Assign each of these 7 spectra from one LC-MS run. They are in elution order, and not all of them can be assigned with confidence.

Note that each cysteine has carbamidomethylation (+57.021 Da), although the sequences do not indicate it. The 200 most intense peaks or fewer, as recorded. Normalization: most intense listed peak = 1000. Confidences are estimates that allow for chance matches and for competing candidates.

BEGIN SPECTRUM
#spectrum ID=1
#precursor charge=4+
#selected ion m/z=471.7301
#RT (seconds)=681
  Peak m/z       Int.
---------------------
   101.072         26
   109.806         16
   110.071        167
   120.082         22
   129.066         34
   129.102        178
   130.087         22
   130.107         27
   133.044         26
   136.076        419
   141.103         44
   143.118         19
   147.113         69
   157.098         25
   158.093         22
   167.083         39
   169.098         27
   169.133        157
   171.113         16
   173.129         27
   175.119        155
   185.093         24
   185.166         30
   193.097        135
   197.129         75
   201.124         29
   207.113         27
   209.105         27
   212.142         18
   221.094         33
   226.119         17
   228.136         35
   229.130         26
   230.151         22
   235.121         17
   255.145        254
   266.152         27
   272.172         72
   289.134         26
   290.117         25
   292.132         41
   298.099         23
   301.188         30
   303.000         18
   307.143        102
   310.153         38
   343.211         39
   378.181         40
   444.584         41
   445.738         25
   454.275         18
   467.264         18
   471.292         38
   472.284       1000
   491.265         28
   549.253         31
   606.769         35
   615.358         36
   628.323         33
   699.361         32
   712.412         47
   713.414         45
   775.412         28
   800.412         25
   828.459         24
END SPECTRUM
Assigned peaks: y1 +K 147.11, y2 +C 307.14, y3 +A 378.18, y4 +I 491.27, y5 +H 628.32, y6 +A 699.36, y7 +T 800.41, y9^2+ +CH 549.25, y10^2+ +D 606.77, b2 +AG 129.07, b3 +Y 292.13, y1-H2O 129.10, y1-NH3 130.09, y2-H2O 289.13, y2-NH3 290.12, a2 101.07, internal-HTA 310.15, H immonium 110.07, C(cam) immonium 133.04, Y immonium 136.08, y1-H2O isotope 130.11
Peptide matches:
1) AGYAPVLDCHTAHIACK, 99%
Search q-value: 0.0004

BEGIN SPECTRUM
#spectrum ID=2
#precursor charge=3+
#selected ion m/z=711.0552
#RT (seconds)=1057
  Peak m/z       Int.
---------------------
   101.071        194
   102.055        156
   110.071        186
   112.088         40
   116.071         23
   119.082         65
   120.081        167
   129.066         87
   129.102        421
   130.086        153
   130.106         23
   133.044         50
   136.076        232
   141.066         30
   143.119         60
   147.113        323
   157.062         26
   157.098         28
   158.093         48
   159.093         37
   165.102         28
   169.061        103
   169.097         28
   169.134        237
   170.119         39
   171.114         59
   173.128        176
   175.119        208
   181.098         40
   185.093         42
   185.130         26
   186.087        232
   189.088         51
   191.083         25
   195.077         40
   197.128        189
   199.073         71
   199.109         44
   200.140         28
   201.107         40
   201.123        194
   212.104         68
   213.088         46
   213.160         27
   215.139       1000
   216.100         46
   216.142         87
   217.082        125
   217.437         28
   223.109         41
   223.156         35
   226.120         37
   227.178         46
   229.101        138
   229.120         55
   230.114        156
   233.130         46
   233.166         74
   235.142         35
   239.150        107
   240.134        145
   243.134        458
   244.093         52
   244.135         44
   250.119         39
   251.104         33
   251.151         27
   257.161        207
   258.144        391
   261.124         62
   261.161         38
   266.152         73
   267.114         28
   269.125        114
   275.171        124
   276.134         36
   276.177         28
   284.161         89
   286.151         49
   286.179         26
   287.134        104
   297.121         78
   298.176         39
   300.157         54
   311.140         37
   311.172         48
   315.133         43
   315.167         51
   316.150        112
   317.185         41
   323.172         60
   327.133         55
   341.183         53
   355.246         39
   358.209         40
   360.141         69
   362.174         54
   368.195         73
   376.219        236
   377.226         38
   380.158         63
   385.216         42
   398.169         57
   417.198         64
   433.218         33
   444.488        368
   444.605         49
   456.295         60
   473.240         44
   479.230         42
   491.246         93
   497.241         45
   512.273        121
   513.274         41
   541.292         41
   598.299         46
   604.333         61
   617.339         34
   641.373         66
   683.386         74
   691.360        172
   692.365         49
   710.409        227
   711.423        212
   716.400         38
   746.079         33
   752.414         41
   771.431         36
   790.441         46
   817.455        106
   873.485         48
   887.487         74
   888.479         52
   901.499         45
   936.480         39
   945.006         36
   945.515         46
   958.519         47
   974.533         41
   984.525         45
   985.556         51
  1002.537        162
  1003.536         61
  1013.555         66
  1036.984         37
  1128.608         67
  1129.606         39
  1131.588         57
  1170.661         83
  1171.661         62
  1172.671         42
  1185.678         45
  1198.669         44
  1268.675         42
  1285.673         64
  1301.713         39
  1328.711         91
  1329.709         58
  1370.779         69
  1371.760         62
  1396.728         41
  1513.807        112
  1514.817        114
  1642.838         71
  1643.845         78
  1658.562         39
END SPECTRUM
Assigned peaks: y1 +K 147.11, y2 +Q 275.17, y3 +T 376.22, y4 +D 491.25, y5 +L 604.33, y6 +S 691.36, y7 +V 790.44, y8 +P 887.49, y13^2+ 752.41, y17^2+ 945.01, b2 +IE 243.13, b3 +G 300.16, y1-H2O 129.10, y1-NH3 130.09, y2-H2O 257.16, y2-NH3 258.14, y3-H2O 358.21, y4-H2O 473.24, y17-NH3^2+ 936.48, b18-NH3^2+ 984.53, a2 215.14, internal-PVS-H2O 266.15, internal-GQT-H2O 269.13, internal-PVS 284.16, internal-GQT 287.13, internal-EGQ-H2O 297.12, internal-TPV 298.18, internal-EGQ 315.13, internal-SLD 316.15, internal-VVR 355.25, internal-PYT 362.17, internal-SLDT 417.20, internal-TVVR 456.30, internal-PVSLD 512.27, Q immonium 101.07, E immonium 102.06, R-NH3 immonium 112.09, Y immonium 136.08, y1-H2O isotope 130.11, a2 isotope 216.14, b2 isotope 244.14, y2 isotope 276.18, y3 isotope 377.23, internal-PVSLD isotope 513.27, y6 isotope 692.37, y17^2+ isotope 945.52
Peptide matches:
1) IEGQTVVRPYTPVSLDTQK, 99%
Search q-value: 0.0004

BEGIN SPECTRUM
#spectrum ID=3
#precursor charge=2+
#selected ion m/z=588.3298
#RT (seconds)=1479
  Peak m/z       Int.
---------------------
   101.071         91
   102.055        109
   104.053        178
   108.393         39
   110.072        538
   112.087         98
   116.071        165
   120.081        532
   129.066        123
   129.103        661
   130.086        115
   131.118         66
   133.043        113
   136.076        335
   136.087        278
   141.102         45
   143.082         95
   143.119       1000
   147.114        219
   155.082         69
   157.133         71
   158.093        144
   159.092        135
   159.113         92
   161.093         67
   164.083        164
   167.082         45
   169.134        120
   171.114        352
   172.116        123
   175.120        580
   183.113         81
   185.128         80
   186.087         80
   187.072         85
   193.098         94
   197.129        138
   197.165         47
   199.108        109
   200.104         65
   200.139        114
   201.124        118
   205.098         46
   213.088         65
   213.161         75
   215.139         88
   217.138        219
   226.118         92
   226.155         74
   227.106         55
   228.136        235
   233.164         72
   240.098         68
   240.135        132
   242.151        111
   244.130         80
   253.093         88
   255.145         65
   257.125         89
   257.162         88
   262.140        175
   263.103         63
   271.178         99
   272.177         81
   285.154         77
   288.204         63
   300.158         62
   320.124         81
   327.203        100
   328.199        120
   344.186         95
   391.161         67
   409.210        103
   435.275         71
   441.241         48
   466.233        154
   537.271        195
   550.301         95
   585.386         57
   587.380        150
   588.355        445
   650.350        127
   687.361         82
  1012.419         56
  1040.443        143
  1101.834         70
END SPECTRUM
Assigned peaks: y1 +K 147.11, y2 +D 262.14, y3 +F 409.21, y4 +G 466.23, y5 +A 537.27, y6 +L 650.35, b2 +GI 171.11, b3 +A 242.15, y1-H2O 129.10, y1-NH3 130.09, y2-H2O 244.13, a2 143.12, internal-GAG 186.09, internal-AGA 200.10, internal-AGV 228.14, internal-AGAG 257.13, internal-GFD 320.12, internal-AGFD 391.16, F immonium 120.08
Peptide matches:
1) GIAGAGVLAGFDK, 99%
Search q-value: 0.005

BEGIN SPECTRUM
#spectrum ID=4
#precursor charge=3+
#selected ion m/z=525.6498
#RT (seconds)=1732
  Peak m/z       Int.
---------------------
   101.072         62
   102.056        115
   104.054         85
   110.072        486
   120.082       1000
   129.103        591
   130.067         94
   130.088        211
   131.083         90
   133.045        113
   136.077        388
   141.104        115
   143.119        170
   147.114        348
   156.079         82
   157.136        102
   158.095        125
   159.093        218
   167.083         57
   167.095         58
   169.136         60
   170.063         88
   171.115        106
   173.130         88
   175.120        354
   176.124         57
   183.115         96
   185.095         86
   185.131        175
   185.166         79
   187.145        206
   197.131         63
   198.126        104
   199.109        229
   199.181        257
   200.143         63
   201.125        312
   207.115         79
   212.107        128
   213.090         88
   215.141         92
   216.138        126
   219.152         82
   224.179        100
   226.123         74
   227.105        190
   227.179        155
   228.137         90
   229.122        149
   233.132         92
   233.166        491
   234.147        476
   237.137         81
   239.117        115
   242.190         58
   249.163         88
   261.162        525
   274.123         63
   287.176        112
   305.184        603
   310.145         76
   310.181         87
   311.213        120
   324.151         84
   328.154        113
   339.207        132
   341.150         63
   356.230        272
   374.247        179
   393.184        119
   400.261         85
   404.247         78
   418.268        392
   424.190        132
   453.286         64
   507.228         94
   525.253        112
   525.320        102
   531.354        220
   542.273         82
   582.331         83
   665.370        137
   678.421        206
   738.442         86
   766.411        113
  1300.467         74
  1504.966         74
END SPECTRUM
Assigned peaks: y1 +K 147.11, y2 +S 234.15, y3 +A 305.18, y4 +I 418.27, y5 +I 531.35, y6 +F 678.42, b2 +KL 242.19, b3 +N 356.23, b4 +P 453.29, b5 +E 582.33, y1-H2O 129.10, y1-NH3 130.09, y2-H2O 216.14, y3-H2O 287.18, y4-H2O 400.26, y4-NH3^2+ 201.13, b2-H2O 224.18, b3-NH3 339.21, b6-H2O 665.37, b7-H2O 766.41, internal-PET-H2O 310.15, internal-PET 328.15, internal-NPE 341.15, internal-LFI 374.25, E immonium 102.06, F immonium 120.08
Peptide matches:
1) KLNPETTLFIIASK, 99%
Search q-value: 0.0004

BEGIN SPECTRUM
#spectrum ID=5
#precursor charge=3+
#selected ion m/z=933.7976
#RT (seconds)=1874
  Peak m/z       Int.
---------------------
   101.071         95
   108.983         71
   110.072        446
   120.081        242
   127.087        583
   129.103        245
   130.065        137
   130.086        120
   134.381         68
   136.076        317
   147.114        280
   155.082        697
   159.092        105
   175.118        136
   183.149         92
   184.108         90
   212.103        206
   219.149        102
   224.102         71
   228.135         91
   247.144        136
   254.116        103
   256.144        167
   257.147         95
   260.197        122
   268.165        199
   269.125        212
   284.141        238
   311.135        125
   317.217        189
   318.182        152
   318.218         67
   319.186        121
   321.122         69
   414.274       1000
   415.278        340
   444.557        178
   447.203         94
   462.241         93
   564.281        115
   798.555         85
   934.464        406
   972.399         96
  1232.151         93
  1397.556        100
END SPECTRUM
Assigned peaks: y1 +K 147.11, y2 +L 260.20, y3 +G 317.22, y4 +P 414.27, b2 +GP 155.08, b3 +N 269.13, y1-H2O 129.10, y1-NH3 130.09, a2 127.09, internal-PN-CO 184.11, internal-PN 212.10, internal-AGV 228.14, internal-PW-CO 256.14, internal-PGL 268.17, internal-PW 284.14, internal-PWY 447.20, Q immonium 101.07, H immonium 110.07, F immonium 120.08, Y immonium 136.08, W immonium 159.09, y3 isotope 318.22, y4 isotope 415.28
Peptide matches:
1) GPNGSAAGVAAQHSQDFSPWYASVPGLK, 60%
2) something else, 40%

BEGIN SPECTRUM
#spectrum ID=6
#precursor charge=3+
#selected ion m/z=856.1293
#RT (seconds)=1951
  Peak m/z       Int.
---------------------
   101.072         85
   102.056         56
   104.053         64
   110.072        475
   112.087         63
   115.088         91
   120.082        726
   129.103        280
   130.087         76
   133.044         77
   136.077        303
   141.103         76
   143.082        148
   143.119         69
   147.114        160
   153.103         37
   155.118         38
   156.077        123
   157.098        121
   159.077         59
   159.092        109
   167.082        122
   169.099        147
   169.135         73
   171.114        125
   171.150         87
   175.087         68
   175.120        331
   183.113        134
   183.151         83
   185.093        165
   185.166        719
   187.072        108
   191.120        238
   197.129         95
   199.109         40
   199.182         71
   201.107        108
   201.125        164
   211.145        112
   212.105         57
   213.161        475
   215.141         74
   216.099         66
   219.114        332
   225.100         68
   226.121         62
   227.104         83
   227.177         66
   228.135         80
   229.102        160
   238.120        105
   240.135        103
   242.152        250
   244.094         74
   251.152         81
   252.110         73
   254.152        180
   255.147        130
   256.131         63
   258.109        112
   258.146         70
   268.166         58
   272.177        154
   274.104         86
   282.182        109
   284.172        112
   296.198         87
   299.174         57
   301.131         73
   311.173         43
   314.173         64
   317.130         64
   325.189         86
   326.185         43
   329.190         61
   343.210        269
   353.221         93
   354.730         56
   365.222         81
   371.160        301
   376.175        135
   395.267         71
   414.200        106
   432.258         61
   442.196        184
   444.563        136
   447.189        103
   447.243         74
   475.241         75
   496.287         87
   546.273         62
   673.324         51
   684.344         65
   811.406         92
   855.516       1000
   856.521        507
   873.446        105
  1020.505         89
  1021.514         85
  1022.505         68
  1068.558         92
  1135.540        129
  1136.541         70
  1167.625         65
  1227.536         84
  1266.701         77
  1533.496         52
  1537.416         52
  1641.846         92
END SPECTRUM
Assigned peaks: y1 +K 147.11, y2 +H 284.17, y3 +Y 447.24, y9 1068.56, y10 +V 1167.63, y11 +V 1266.70, y14 +PMF 1641.85, b2 +VI 213.16, y1-H2O 129.10, y1-NH3 130.09, b4-H2O 395.27, a2 185.17, internal-SAP-H2O 238.12, internal-SAP 256.13, internal-ADA 258.11, internal-SAD 274.10, internal-PSAD 371.16, internal-PSADA 442.20, internal-PMFV 475.24, M immonium 104.05, H immonium 110.07, F immonium 120.08, Y immonium 136.08
Peptide matches:
1) VIISAPSADAPMFVVGVNHLTYHK, 90%
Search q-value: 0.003; Protein match: Glyceraldehyde-3-phosphate dehydrogenase (CSKR_101937, A0A8T1MGG4)

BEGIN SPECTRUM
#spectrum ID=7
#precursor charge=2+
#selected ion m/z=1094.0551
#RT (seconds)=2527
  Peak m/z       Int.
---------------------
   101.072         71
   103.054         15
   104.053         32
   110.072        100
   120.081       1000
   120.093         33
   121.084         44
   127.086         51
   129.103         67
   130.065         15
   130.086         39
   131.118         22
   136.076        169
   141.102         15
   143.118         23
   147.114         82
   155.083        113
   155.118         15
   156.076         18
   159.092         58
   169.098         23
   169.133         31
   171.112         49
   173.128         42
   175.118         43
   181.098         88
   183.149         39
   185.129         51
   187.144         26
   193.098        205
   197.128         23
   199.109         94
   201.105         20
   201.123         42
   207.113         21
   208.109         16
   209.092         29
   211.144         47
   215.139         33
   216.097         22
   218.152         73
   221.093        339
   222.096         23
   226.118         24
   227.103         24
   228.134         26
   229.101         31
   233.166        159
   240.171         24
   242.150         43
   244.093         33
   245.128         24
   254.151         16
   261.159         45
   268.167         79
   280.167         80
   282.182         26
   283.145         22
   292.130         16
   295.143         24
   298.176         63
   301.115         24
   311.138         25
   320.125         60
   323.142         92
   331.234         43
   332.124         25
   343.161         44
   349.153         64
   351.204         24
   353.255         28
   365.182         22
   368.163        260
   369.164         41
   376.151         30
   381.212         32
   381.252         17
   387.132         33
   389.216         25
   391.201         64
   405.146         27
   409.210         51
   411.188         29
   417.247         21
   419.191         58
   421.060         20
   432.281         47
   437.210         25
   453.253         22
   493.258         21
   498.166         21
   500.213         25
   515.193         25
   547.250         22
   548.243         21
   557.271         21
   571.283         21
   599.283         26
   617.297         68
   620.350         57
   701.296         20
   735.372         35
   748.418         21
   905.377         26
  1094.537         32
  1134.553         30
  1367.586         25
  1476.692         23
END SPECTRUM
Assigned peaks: y1 +K 147.11, y2 +A 218.15, y3 +I 331.23, y4 +T 432.28, y6 +GM 620.35, y7 +D 735.37, b2 +GY 221.09, b3 +F 368.16, y1-H2O 129.10, y1-NH3 130.09, y2-NH3 201.12, a2 193.10, internal-PT-CO 171.11, internal-PT-H2O 181.10, internal-IA 185.13, internal-TI-CO 187.14, internal-TI-H2O 197.13, internal-PT 199.11, internal-TI 215.14, internal-QP 226.12, internal-FI-CO 233.17, internal-IQ 242.15, internal-FI 261.16, internal-PTV-H2O 280.17, internal-YF-CO 283.15, internal-PTV 298.18, internal-YF 311.14, internal-FGD 320.13, internal-DGMT 405.15, internal-VFGD 419.19, internal-PTVFGD 617.30, Q immonium 101.07, M immonium 104.05, F immonium 120.08, Y immonium 136.08, F immonium isotope 121.08, b2 isotope 222.10, b3 isotope 369.16
Peptide matches:
1) GYFIQPTVFGDVKDGMTIAK, 90%
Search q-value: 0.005; Protein match: Aldehyde dehydrogenase, mitochondrial (Aldh2, P11884)

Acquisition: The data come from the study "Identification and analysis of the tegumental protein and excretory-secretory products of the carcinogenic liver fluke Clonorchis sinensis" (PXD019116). Species listed for the study: Rattus norvegicus and Clonorchis sinensis. Proteome characterisation of adult Clonorchis sinensis liver flukes, a carcinogenic parasite, to find excretory-secretory products, tegument proteins and outer surface proteins. Three fractions were each analysed once: 6-h culture supernatant, sequentially extracted tegument, and surface-biotinylated proteins purified by streptavidin. Sample details: time: adult stage. Proteolysis was carried out with trypsin. For these measurements the instrument was LTQ Orbitrap Elite.